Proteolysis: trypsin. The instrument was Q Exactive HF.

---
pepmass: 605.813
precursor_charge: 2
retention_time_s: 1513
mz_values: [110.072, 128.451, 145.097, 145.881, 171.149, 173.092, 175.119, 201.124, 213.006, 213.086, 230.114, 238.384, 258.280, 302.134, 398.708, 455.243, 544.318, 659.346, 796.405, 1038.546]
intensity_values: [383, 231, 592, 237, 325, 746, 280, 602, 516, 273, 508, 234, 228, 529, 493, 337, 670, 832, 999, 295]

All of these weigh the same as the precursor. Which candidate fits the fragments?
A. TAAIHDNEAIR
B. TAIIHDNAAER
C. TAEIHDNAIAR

Answer: C
Matched b and y ions by option: 3 for A, 3 for B and 9 for C.

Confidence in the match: 99%
Matched peaks: imm. H = 110.072; a2+ = 145.097; b2+ = 173.092; y1+ = 175.119; b3+ = 302.134; y7++ = 398.708; y8++ = 455.243; y5+ = 544.318; y6+ = 659.346; y7+ = 796.405; y9+ = 1038.546